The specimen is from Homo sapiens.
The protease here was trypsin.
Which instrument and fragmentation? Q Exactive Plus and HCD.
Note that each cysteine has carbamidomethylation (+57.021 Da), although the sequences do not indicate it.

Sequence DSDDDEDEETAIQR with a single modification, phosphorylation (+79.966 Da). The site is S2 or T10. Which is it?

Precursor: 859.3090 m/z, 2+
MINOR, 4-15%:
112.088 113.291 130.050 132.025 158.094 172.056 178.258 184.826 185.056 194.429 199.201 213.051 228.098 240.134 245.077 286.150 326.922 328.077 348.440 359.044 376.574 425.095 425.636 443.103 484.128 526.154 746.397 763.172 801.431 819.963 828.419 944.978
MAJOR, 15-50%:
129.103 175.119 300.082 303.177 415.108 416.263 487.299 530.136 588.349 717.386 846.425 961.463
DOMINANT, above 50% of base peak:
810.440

Position of the modification: S2. Written out: DS[Phospho]DDDEDEETAIQR. The evidence from y5 at 588.349, y7 at 846.425 and y8 at 961.463 fits S2 and not T10.

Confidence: 99%
Labelled peaks: [(112.09, "immonium R-17"), (158.09, "y1-17"), (175.12, "y1"), (185.06, "b2-98"), (245.08, "int. DE"), (286.15, "y2-17"), (300.08, "b3-98"), (303.18, "y2"), (415.11, "b4-98"), (416.26, "y3"), (487.30, "y4"), (530.14, "b5-98"), (588.35, "y5"), (717.39, "y6"), (828.42, "y7-18"), (846.43, "y7"), (961.46, "y8")]